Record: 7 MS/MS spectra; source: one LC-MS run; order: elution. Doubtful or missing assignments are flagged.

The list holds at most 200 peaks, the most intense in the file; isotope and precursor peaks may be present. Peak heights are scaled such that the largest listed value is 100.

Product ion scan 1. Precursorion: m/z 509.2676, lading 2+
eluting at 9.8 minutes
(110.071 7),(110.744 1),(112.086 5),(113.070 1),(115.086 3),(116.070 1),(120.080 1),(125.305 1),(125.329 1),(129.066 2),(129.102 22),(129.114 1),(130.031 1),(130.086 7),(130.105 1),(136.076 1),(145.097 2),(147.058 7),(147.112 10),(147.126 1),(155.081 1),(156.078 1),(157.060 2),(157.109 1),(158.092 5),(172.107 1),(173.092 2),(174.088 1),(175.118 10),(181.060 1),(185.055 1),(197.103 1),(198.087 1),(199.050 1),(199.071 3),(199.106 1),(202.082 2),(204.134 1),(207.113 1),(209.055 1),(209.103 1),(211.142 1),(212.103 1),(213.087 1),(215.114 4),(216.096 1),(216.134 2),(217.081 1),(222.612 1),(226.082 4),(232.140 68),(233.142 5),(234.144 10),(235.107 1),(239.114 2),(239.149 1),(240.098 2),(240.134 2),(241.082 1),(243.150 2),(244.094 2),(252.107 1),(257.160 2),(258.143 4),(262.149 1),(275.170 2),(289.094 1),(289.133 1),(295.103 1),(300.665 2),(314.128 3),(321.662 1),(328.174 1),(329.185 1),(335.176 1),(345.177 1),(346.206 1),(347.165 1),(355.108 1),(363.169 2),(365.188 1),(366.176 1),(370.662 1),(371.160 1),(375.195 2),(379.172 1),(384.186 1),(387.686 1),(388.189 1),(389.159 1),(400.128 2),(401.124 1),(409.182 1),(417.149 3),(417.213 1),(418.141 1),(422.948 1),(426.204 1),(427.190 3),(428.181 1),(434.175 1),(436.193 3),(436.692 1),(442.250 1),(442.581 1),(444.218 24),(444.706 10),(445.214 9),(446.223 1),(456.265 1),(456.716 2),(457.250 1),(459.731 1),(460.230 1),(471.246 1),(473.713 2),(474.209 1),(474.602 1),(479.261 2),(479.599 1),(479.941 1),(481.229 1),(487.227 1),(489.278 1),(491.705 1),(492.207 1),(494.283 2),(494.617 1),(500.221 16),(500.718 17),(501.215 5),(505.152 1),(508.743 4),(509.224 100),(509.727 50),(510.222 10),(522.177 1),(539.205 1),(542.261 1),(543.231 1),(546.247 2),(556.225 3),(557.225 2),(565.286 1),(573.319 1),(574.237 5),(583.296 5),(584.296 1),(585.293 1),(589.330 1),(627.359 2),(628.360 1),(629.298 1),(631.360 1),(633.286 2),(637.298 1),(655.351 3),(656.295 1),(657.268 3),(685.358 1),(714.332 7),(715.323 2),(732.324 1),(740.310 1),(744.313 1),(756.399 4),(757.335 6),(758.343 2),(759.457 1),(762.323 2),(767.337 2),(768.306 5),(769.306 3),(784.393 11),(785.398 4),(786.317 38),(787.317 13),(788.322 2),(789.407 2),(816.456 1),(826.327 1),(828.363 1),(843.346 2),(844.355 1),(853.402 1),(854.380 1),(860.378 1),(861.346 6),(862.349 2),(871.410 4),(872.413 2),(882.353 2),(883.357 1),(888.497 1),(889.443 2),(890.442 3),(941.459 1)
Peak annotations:
112.086 R-17 immonium
129.102 y1-18
129.114 R immonium
130.086 y1-17
147.112 y1
174.088 a2
185.055 b2-17
202.082 b2
216.134 y2-18
234.144 y2
345.177 y3-18
384.186 b7-17(2+)
445.214 b4
542.261 b5
573.319 y5
627.359 a6
628.360 a6 isotope
655.351 b6
756.399 a7
784.393 b7
785.398 b7 isotope
816.456 y7
Possible identities:
  SNSRPLESK - 90%
Precursor error: -4.3 ppm
Matched intensity: 14%
Backbone bonds with an ion: 6 of 8
Protein match: Coiled-coil domain-containing protein 14 (CCDC14, Q49A88)
Protein's organism: Homo sapiens
Order not shown by the fragments: S1-N2, S3-R4

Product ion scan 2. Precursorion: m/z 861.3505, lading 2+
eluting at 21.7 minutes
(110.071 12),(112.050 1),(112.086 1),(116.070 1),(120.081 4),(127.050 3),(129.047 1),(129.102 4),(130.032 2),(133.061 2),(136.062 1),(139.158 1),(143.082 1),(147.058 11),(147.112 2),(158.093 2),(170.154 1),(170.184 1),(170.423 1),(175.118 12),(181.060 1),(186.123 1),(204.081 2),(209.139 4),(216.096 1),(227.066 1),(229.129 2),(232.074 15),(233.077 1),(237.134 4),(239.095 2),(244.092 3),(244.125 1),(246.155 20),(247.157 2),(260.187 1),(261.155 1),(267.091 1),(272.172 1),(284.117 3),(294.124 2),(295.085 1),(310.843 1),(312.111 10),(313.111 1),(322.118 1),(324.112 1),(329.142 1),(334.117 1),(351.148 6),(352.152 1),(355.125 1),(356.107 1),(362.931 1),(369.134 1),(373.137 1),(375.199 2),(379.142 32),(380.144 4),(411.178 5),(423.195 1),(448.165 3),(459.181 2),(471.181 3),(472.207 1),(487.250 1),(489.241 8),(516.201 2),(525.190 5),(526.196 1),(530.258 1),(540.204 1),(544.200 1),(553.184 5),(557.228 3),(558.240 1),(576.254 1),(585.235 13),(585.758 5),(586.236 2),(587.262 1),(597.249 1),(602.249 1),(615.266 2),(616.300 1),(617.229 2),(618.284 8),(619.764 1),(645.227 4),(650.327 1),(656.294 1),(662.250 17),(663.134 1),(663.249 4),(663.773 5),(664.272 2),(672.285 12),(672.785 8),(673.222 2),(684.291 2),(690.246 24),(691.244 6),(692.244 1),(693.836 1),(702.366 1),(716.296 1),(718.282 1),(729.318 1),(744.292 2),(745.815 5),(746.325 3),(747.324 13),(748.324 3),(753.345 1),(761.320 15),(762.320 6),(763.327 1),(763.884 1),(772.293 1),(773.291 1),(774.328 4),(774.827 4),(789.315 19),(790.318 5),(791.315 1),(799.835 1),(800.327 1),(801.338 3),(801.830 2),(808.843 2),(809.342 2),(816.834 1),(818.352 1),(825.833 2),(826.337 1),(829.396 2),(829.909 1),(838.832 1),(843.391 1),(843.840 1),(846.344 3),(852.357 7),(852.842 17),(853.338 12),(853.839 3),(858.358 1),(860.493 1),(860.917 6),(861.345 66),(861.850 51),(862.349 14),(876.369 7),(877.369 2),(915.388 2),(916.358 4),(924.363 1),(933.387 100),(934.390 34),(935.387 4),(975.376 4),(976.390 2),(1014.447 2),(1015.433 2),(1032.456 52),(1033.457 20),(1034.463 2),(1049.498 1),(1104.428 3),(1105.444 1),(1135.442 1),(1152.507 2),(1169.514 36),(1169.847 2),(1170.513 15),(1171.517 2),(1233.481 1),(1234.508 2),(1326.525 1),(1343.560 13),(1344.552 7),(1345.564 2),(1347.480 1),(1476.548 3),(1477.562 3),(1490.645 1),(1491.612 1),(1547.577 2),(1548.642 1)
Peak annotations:
110.071 H immonium
112.086 R-17 immonium
120.081 F immonium
147.058 a1
158.093 y1-17
175.118 y1
204.081 a2
209.139 int(HV-28)
216.096 int(EN-28)
229.129 y2-17
232.074 b2
233.077 b2 isotope
237.134 int(HV)
244.092 int(EN)
246.155 y2
247.157 y2 isotope
284.117 int(C[+71.0371]H-28)
294.124 int(FC[+71.0371]-28)
312.111 int(C[+71.0371]H)
313.111 int(C[+71.0371]H) isotope
322.118 int(FC[+71.0371])
351.148 a3
352.152 a3 isotope
355.125 int(EEN-18)
373.137 int(EEN)
375.199 y3
379.142 b3
380.144 b3 isotope
411.178 int(C[+71.0371]HV)
423.195 int(HVGE)
459.181 int(FC[+71.0371]H)
489.241 y4
516.201 int(GFC[+71.0371]H)
525.190 a4
526.196 a4 isotope
553.184 b4
576.254 y10-18(2+)
617.229 b10(2+)
618.284 y5
662.250 a5
663.249 a5 isotope
663.773 y11-17(2+)
664.272 y11-17(2+) isotope
672.285 y11(2+)
672.785 y11(2+) isotope
690.246 b5
691.244 b5 isotope
692.244 b5 2nd isotope
729.318 y6-18
745.815 y12(2+)
747.324 y6
748.324 y6 isotope
761.320 a6
762.320 a6 isotope
763.327 a6 2nd isotope
774.328 y13(2+)
774.827 y13(2+) isotope
789.315 b6
790.318 b6 isotope
791.315 b6 2nd isotope
846.344 b7
852.842 p-17(2+)
853.338 p-17(2+) isotope
853.839 p-17(2+) 2nd isotope
858.358 y7-18
861.345 p(2+)
861.850 p(2+) isotope
862.349 p(2+) 2nd isotope
876.369 y7
877.369 y7 isotope
916.358 y8-17
933.387 y8
934.390 y8 isotope
935.387 y8 2nd isotope
975.376 b8
1014.447 y9-18
1015.433 y9-17
1032.456 y9
1033.457 y9 isotope
1034.463 y9 2nd isotope
1104.428 b9
1169.514 y10
1170.513 y10 isotope
1171.517 y10 2nd isotope
1326.525 y11-17
1343.560 y11
1344.552 y11 isotope
1345.564 y11 2nd isotope
1476.548 b12
1477.562 b12 isotope
1547.577 b13
Possible identities:
  C[+71.0371]GFC[+71.0371]HVGEEENEAR - 90%
Protein match: PHD finger protein 6 (PHF6, Q8IWS0)
Protein's organism: Homo sapiens

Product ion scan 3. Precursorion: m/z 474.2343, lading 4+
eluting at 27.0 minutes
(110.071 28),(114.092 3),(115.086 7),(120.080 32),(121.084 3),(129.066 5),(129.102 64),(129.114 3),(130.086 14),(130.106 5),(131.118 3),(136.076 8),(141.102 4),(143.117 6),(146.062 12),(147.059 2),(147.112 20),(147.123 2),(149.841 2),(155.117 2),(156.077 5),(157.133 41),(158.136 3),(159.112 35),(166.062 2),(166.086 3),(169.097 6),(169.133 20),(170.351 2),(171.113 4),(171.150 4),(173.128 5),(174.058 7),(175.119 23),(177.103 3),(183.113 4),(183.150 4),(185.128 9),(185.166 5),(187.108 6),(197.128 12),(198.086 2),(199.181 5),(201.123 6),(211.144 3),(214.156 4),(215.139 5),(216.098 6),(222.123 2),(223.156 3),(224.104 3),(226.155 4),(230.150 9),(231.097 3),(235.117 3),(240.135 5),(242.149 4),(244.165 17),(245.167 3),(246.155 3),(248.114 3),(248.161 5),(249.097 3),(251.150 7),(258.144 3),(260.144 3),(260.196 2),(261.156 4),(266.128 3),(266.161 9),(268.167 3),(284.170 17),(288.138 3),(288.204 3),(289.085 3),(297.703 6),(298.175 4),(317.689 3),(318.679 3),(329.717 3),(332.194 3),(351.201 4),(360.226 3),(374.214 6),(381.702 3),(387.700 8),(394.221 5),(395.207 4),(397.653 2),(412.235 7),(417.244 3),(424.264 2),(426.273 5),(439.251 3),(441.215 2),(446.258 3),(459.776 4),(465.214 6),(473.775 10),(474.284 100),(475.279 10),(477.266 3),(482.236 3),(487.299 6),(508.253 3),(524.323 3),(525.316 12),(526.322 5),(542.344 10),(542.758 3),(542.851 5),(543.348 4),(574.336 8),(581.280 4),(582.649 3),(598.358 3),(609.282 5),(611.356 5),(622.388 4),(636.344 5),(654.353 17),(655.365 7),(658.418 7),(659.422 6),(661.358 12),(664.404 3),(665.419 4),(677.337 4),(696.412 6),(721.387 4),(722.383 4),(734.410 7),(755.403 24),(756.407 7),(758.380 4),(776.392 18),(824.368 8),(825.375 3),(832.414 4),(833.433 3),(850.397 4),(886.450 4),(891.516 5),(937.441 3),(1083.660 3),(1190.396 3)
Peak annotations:
110.071 H immonium
120.080 F immonium
121.084 F immonium isotope
129.102 y1-18
130.086 y1-17
130.106 y1-18 isotope
147.112 y1
157.133 a2
158.136 a2 isotope
185.128 b2
266.161 y2-18
284.170 y2
318.679 y5-18(2+)
394.221 y3-18
395.207 y3-17
412.235 y3
508.253 int(EIQH)
525.316 y4
526.322 y4 isotope
542.758 y9-17(2+)
636.344 y5-18
654.353 y5
755.403 y6
756.407 y6 isotope
886.450 y7
Possible identities:
  AIKEM[+15.9949]GFTNMTEIQHK - 80%
  AIKEMGFTNM[+15.9949]TEIQHK - 15%
Same sequence; the site is what is uncertain.
Protein match: ATP-dependent RNA helicase DDX18 (DDX18, Q9NVP1)
Protein's organism: Homo sapiens

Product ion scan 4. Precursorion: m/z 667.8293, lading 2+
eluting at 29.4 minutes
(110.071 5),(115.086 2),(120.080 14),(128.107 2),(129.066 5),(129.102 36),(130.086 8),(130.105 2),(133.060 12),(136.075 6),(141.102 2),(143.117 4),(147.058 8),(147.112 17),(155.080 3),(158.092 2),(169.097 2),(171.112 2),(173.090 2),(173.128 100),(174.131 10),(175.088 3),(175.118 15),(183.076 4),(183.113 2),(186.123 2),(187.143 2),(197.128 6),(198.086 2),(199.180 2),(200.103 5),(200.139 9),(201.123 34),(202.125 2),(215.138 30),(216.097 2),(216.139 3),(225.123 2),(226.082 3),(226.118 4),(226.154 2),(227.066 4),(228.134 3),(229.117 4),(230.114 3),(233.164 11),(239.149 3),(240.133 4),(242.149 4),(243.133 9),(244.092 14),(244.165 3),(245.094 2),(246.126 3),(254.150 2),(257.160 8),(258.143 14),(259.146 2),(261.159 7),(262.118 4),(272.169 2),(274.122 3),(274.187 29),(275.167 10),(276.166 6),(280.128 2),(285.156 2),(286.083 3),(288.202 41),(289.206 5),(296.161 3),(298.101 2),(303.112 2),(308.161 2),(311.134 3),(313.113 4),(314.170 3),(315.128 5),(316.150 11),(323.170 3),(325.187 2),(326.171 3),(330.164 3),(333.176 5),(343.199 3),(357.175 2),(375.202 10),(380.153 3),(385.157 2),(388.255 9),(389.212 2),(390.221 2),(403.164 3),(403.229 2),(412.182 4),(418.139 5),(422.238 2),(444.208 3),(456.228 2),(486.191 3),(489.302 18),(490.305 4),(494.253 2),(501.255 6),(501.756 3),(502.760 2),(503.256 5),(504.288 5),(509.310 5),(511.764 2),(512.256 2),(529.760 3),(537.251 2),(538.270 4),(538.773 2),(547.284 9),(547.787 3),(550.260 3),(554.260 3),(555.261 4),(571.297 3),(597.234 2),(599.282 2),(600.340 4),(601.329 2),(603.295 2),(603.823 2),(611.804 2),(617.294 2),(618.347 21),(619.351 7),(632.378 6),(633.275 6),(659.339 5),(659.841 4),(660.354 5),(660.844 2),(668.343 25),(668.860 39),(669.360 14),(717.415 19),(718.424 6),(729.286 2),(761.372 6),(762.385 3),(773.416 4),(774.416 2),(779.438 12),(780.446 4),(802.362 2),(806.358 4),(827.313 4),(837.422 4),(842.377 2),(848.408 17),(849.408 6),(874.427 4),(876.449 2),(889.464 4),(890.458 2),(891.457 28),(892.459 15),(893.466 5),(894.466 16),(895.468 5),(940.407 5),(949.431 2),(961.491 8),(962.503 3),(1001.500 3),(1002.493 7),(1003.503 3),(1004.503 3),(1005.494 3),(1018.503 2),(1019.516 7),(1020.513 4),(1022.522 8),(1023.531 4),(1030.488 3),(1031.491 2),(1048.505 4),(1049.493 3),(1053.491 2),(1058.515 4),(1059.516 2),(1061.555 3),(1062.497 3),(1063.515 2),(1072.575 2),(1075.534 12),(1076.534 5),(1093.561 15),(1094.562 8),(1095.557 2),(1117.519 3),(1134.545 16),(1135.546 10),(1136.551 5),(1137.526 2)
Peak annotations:
129.102 y1-18
130.086 y1-17
130.105 y1-18 isotope
147.112 y1
173.128 a2
174.131 a2 isotope
183.113 b2-18
201.123 b2
202.125 b2 isotope
257.160 y2-18
258.143 y2-17
259.146 y2-17 isotope
316.150 b3
325.187 int(TLQ-18)
330.164 int(VET)
343.199 int(TLQ)
357.175 int(LDQ)
388.255 y3
403.164 int(C[+71.0371]VE)
418.139 int(DQC[+71.0371])
444.208 b4
489.302 y4
490.305 y4 isotope
501.255 y8-18(2+)
501.756 y8-18(2+) isotope
618.347 y5
619.351 y5 isotope
717.415 y6
718.424 y6 isotope
874.427 y7-17
891.457 y7
892.459 y7 isotope
893.466 y7 2nd isotope
1001.500 y8-18
1002.493 y8-17
1003.503 y8-17 isotope
1004.503 y8-17 2nd isotope
1019.516 y8
1020.513 y8 isotope
1117.519 y9-17
1134.545 y9
1135.546 y9 isotope
1136.551 y9 2nd isotope
Possible identities:
  SLDQC[+71.0371]VETLQK - 90%
Protein match: Zinc finger CCCH-type with G patch domain-containing protein (ZGPAT, Q8N5A5)
Protein's organism: Homo sapiens
Likely interfering peptide: EIAQDFKTDLR, 2+, precursor 668.35. Ions: y1 175.118, b2 243.133, y2 288.202, b3 314.170, y3 403.229, y6 779.438, y7 894.466, y8 1022.522, y9 1093.561

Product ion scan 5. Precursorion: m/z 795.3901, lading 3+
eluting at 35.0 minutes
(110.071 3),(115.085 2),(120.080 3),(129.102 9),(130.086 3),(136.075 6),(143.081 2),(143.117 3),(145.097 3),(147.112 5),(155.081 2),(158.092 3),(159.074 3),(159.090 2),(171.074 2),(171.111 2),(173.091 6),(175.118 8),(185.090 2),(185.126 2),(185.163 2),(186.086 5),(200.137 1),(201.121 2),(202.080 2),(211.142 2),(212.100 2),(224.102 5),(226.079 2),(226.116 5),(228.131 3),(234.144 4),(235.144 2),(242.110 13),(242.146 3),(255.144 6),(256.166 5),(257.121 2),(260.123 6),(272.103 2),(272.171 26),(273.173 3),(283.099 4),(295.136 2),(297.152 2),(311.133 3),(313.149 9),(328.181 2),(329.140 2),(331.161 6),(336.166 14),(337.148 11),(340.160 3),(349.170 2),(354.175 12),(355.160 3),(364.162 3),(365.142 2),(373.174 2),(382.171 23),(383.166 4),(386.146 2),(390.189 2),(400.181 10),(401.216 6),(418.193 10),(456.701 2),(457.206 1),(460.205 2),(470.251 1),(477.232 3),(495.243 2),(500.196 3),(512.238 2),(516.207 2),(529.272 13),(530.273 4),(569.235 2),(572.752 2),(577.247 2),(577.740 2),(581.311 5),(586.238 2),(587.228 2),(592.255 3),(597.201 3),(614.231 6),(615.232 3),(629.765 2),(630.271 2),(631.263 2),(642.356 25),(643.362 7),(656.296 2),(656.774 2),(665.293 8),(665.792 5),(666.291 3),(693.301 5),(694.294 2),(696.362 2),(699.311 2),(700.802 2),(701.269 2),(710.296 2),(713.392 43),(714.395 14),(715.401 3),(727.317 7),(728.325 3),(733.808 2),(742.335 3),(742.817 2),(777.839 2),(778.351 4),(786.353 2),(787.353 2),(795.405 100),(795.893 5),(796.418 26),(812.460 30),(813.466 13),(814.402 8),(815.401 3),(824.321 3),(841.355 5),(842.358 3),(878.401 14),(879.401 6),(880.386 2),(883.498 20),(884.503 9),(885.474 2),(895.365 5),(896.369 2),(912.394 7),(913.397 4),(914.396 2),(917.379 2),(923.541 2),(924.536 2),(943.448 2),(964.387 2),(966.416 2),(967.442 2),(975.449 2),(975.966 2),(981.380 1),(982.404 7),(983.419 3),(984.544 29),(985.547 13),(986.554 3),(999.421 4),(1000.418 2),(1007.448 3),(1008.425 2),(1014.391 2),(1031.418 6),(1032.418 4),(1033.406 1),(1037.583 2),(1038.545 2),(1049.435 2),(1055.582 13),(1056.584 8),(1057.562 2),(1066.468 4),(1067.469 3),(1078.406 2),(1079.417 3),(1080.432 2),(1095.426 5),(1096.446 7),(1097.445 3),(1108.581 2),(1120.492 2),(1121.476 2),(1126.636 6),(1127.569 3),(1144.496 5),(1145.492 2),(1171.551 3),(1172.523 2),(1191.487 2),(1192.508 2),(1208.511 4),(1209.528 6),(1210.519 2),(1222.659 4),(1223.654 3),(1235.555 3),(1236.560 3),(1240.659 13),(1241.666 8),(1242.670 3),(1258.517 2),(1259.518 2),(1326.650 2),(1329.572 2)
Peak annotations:
115.085 int(AA-28)
143.081 int(AA)
143.117 int(AV-28)
145.097 int(TA-28)
155.081 int(TA-18)
158.092 y1-17
159.074 b2
171.111 int(AV)
173.091 int(TA)
175.118 y1
185.090 int(SP)
185.126 int(AL)
186.086 int(NA)
242.110 b3-18
255.144 y2-17
260.123 b3
272.171 y2
273.173 y2 isotope
313.149 b4-18
331.161 b4
337.148 int(QEP-18)
355.160 int(QEP)
386.146 int(PC[+71.0371]N)
400.181 b5-18
401.216 y3
418.193 b5
529.272 y4
530.273 y4 isotope
614.231 int(PC[+71.0371]NNN)
615.232 int(PC[+71.0371]NNN) isotope
642.356 y5
643.362 y5 isotope
696.362 y6-17
713.392 y6
714.395 y6 isotope
715.401 y6 2nd isotope
727.317 int(PC[+71.0371]NNNI)
728.325 int(PC[+71.0371]NNNI) isotope
812.460 y7
813.466 y7 isotope
883.498 y8
884.503 y8 isotope
917.379 b9
984.544 y9
985.547 y9 isotope
986.554 y9 2nd isotope
1014.391 b10-17
1031.418 b10
1032.418 b10 isotope
1055.582 y10
1056.584 y10 isotope
1144.496 b11
1145.492 b11 isotope
1222.659 y12-18
1223.654 y12-18 isotope
1240.659 y12
1241.666 y12 isotope
1242.670 y12 2nd isotope
1329.572 b13
Possible identities:
  ASTASPC[+71.0371]NNNINAATAVALQEPR - 90%
Protein match: La-related protein 4 (LARP4, Q71RC2)
Protein's organism: Homo sapiens

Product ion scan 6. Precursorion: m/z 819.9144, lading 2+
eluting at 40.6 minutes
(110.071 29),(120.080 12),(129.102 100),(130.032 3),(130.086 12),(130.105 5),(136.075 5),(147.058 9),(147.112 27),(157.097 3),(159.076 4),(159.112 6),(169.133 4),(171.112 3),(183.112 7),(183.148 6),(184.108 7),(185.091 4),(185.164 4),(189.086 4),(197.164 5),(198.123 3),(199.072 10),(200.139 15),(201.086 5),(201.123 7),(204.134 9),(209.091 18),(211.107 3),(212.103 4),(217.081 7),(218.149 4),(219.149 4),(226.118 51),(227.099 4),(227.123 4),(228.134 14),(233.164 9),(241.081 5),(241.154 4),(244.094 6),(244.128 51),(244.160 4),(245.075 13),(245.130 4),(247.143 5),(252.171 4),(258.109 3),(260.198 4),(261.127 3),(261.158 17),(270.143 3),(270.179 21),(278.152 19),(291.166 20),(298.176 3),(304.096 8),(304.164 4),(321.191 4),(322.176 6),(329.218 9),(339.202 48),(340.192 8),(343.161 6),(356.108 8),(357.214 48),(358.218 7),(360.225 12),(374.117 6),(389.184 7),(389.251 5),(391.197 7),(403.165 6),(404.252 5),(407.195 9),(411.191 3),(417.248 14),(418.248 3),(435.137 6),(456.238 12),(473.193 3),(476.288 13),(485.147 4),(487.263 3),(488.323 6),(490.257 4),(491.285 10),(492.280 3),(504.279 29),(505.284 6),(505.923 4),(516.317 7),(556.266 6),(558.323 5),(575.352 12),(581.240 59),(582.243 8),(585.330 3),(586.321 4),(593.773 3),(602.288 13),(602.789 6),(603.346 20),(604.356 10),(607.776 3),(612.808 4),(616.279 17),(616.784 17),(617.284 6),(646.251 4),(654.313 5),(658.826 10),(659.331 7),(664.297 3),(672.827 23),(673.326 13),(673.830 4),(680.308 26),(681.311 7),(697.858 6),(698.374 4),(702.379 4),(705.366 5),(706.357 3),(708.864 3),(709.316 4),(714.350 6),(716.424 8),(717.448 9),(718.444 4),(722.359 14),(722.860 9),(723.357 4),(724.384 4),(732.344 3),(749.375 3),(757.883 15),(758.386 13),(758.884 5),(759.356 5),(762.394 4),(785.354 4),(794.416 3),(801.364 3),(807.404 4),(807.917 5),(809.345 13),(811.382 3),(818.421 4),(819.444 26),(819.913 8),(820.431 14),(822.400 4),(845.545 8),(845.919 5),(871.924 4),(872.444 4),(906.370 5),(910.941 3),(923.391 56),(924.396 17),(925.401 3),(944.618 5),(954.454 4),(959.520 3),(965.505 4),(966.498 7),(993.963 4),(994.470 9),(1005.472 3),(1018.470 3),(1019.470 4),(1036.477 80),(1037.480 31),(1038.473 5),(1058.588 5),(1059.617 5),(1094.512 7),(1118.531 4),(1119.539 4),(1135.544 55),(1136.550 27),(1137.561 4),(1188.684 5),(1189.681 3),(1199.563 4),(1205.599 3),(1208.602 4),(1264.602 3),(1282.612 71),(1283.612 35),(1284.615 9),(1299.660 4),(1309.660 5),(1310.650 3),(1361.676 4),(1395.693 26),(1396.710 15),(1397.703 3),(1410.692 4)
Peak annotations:
120.080 F immonium
129.102 y1-18
130.086 y1-17
130.105 y1-18 isotope
147.112 y1
200.139 int(IN-28)
219.149 int(FV-28)
226.118 b2-18
227.099 b2-17
227.123 b2-18 isotope
228.134 int(IN)
233.164 int(LF-28)
244.128 b2
245.130 b2 isotope
247.143 int(FV)
261.127 y2-17
261.158 int(LF)
278.152 y2
304.096 int(C[+71.0371]E)
329.218 a3
339.202 b3-18
343.161 int(NEV)
357.214 b3
358.218 b3 isotope
360.225 int(LFV)
389.184 y3-18
389.251 int(KLF)
403.165 int(EVC[+71.0371])
407.195 y3
435.137 int(C[+71.0371]EM)
476.288 a4
488.323 int(KLFV)
504.279 b4
505.284 b4 isotope
575.352 a5
581.240 y4
582.243 y4 isotope
586.321 b5-17
603.346 b5
672.827 b11-17(2+)
673.326 b11-17(2+) isotope
673.830 b11-17(2+) 2nd isotope
680.308 y5
681.311 y5 isotope
762.394 y12(2+)
809.345 y6
819.913 p(2+)
906.370 y7-17
923.391 y7
924.396 y7 isotope
925.401 y7 2nd isotope
959.520 b8
1018.470 y8-18
1036.477 y8
1037.480 y8 isotope
1058.588 b9
1135.544 y9
1136.550 y9 isotope
1137.561 y9 2nd isotope
1264.602 y10-18
1282.612 y10
1283.612 y10 isotope
1284.615 y10 2nd isotope
1361.676 b11
1395.693 y11
Possible identities:
  DKLFVINEVC[+71.0371]EMK - 90%
Protein match: Ribosome biogenesis protein BRX1 homolog (BRIX1, Q8TDN6)
Protein's organism: Homo sapiens

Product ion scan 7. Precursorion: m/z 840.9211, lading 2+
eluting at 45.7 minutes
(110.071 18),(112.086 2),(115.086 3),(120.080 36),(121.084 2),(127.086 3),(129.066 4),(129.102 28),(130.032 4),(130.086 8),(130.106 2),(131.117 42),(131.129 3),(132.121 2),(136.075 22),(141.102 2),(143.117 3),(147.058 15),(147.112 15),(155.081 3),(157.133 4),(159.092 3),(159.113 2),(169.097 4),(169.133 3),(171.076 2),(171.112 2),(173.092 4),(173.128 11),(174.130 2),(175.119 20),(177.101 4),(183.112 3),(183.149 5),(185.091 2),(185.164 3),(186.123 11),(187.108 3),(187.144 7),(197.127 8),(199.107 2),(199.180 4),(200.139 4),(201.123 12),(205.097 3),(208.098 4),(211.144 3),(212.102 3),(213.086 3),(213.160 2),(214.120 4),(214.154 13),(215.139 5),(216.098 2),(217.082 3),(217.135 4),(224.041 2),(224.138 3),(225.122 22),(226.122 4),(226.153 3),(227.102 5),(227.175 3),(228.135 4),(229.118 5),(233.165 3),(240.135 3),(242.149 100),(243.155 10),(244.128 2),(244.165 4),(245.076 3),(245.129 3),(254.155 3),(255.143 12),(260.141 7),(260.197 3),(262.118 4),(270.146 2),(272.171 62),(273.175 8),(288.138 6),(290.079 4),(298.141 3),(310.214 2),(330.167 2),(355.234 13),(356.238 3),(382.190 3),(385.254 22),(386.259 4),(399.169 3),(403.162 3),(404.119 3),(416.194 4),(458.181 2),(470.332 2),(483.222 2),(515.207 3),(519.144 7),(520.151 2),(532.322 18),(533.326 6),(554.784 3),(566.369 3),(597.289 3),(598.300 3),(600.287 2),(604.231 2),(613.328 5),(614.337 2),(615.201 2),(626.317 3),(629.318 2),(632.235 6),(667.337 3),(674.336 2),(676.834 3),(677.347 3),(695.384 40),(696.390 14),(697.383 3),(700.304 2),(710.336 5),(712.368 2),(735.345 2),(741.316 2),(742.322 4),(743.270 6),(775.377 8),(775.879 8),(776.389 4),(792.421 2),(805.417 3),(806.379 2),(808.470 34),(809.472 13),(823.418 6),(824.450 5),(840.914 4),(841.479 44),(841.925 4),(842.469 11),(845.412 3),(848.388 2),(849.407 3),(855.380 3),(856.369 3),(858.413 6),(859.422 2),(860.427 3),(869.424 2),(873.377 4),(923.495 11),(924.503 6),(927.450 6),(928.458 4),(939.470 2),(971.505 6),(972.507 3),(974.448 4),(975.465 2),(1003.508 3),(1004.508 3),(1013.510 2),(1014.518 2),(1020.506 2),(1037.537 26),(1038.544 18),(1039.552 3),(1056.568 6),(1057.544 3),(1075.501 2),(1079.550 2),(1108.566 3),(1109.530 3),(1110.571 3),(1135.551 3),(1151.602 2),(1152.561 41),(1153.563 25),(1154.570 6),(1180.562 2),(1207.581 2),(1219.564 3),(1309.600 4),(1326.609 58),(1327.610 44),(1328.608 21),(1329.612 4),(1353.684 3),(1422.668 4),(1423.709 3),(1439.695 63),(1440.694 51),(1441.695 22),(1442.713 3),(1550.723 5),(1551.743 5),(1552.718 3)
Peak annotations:
112.086 R-17 immonium
120.080 F immonium
121.084 F immonium isotope
136.075 Y immonium
175.119 y1
183.149 int(IP-28)
201.123 int(DI-28)
211.144 int(IP)
214.154 a2
224.138 b2-18
225.122 b2-17
229.118 int(DI)
242.149 b2
243.155 b2 isotope
255.143 y2-17
260.141 int(LC[+71.0371]-28)
272.171 y2
273.175 y2 isotope
288.138 int(LC[+71.0371])
290.079 int(C[+71.0371]D)
355.234 b3
356.238 b3 isotope
385.254 y3
386.259 y3 isotope
403.162 int(LC[+71.0371]D)
404.119 int(C[+71.0371]DN)
416.194 int(QLC[+71.0371])
519.144 int(C[+71.0371]DND)
520.151 int(C[+71.0371]DND) isotope
532.322 y4
533.326 y4 isotope
695.384 y5
696.390 y5 isotope
741.316 b6-17
775.377 y12-18(2+)
775.879 y12-18(2+) isotope
808.470 y6
809.472 y6 isotope
873.377 b7
923.495 y7
924.503 y7 isotope
1020.506 y8-17
1037.537 y8
1038.544 y8 isotope
1039.552 y8 2nd isotope
1152.561 y9
1153.563 y9 isotope
1154.570 y9 2nd isotope
1326.609 y10
1327.610 y10 isotope
1328.608 y10 2nd isotope
1329.612 y10 3rd isotope
1422.668 y11-17
1439.695 y11
1440.694 y11 isotope
1441.695 y11 2nd isotope
1550.723 y12-17
Possible identities:
  IQLC[+71.0371]DNDIYFIPR - 90%
Protein match: Lysine-specific demethylase 9 (RSBN1, Q5VWQ0)
Protein's organism: Homo sapiens

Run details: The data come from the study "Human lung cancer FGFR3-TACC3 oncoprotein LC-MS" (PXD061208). The sample derives from Homo sapiens. Sample conditions: strain: A549; material: cell lysate immunoprecipitate; genotype: FGFR3 overexpression; extract: anti-FLAG immunoprecipitation. Proteins were digested with trypsin. Which instrument and fragmentation? Orbitrap Exploris 480 and HCD.